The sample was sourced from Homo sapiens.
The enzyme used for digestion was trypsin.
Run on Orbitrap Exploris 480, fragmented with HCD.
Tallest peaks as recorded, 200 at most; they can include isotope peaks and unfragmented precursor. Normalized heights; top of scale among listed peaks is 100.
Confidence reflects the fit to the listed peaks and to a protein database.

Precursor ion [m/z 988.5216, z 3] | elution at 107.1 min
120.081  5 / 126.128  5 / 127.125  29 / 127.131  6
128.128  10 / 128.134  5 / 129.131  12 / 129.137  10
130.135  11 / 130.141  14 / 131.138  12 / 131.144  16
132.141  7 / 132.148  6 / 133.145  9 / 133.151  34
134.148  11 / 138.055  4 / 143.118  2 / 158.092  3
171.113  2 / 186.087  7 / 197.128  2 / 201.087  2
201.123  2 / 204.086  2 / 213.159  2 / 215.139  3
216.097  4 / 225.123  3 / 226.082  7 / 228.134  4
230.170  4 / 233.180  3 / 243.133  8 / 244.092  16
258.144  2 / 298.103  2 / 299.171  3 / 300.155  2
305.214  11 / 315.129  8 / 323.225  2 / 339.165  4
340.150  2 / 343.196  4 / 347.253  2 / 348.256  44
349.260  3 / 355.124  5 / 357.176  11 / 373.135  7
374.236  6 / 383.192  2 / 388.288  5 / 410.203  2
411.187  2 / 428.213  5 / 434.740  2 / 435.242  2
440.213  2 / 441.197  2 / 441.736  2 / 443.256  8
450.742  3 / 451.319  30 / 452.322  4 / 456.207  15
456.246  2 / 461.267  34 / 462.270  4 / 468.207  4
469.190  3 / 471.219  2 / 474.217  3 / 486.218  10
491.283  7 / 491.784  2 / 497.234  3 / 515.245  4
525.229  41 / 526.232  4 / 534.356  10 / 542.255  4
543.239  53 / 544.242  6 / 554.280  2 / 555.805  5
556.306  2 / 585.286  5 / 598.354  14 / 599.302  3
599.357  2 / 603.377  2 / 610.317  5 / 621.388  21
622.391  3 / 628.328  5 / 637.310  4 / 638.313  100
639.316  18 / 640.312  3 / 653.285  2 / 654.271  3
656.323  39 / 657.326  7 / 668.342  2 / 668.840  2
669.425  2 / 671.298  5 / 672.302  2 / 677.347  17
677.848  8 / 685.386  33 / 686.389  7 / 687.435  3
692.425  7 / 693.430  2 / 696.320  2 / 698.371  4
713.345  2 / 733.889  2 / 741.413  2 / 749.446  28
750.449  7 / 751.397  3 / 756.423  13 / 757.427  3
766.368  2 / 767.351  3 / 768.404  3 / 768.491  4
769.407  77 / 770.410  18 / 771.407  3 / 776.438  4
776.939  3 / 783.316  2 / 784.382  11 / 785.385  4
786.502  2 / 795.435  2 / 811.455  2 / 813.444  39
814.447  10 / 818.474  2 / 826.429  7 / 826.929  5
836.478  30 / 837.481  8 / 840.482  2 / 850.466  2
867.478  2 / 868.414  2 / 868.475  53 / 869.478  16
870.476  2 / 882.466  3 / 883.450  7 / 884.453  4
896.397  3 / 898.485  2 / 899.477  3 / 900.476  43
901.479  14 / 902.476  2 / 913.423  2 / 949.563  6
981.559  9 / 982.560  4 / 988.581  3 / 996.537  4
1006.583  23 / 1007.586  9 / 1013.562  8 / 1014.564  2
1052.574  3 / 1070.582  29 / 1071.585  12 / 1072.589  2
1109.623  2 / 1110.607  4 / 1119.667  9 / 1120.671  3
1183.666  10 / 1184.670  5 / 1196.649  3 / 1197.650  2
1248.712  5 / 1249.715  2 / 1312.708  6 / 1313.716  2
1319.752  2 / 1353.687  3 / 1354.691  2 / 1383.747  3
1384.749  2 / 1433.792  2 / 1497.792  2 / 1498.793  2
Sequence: [TMTpro]-C[Trioxidation]SLLVLENELNAELGLSGASM[Oxidation]K[TMTpro]
Estimated probability: 90%
Could also be: none
Molecular formula: C113[13C]14H217N27[15N]4O44S2
Theoretical neutral mass: 2962.5488 Da
Explained intensity: 80%
Bond coverage: 20 of 21
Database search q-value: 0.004
Protein match: Apolipoprotein B-100 (APOB, P04114)
Species: Homo sapiens
Measured neutral mass: 2962.543 Da
Order not shown by the fragments: N8-E9
Assigned peaks: b3-H2O at 638.313, b4 at 769.407, b2 at 543.239, b5 at 868.475, y6 at 900.476, b2-H2O at 525.229, y5 at 813.444, b3 at 656.323, reporter at 133.151, y3 at 685.386, y1 at 451.319, y6-CH4SO at 836.478, y8 at 1070.582, reporter at 127.125, y5-CH4SO at 749.446, y8-CH4SO at 1006.583, y3-CH4SO at 621.388, b4+i at 770.410, b3-H2O+i at 639.316, reporter at 131.144, EN internal at 244.092, b5+i at 869.478, b1 at 456.207, reporter at 130.141, y2 at 598.354, y6+i at 901.479, y4 at 756.423, reporter at 131.138, y8+i at 1071.585, reporter at 129.131, reporter at 134.148, LEN internal at 357.176, cleaved tag at 305.214, reporter at 130.135, y9 at 1183.666, LENE internal at 486.218, reporter at 128.128, reporter at 129.137, y5+i at 814.447, y2-CH4SO at 534.356, reporter at 133.145, b6 at 981.559, y9-CH4SO at 1119.667, y8-CH4SO+i at 1007.586, y7 at 1013.562, y6-CH4SO+i at 837.481, LE internal at 243.133, NAE internal at 315.129, b3+i at 657.326, y6-NH3 at 883.450, y4-CH4SO at 692.425, ENE internal at 373.135, reporter at 132.141, NA internal at 186.087, y5-CH4SO+i at 750.449, EN-H2O internal at 226.082, y3+i at 686.389, y7-CH4SO at 949.563, b2+i at 544.242, y10 at 1312.708, reporter at 132.148, reporter at 127.131, reporter at 128.134, reporter at 126.128, y10-CH4SO at 1248.712, a1 at 428.213, a3 at 628.328, y9+i at 1184.670, ENE-H2O internal at 355.124, a2 at 515.245, SGA internal at 216.097, y3^2 at 343.196, LEN-H2O internal at 339.165, y1+i at 452.322, b2-H2O+i at 526.232, b6+i at 982.560, b7 at 1110.607, y6-NH3+i at 884.453, LN internal at 228.134, y7-NH3 at 996.537, y6^2 at 450.742, y11 at 1383.747, LNA internal at 299.171, y4+i at 757.427, y3-CH4SO+i at 622.391, y8-H2O at 1052.574, b4-H2O at 751.397, LE-H2O internal at 225.123, b9 at 1353.687, LE-CO internal at 215.139, b4+2i at 771.407, y6-H2O at 882.466, y9-CH4SO+i at 1120.671, NA-CO internal at 158.092, y10+i at 1313.716, b5-H2O at 850.466, y12-CH4SO at 1433.792, y12 at 1497.792, y7+i at 1014.564, GLS internal at 258.144, y6+2i at 902.476, y11+i at 1384.749, LG-CO internal at 143.118, AE internal at 201.087, b5+2i at 870.476, VLEN internal at 456.246, a4 at 741.413, a5 at 840.482, ELG internal at 300.155, y4-CH4SO+i at 693.430, y6-H2O^2 at 441.736, y2+i at 599.357, NELN internal at 471.219, y8+2i at 1072.589, SL internal at 201.123, LG internal at 171.113, y11-CH4SO at 1319.752, y12+i at 1498.793, y10-CH4SO+i at 1249.715, LV internal at 213.159, b9+i at 1354.691, y5-H2O at 795.435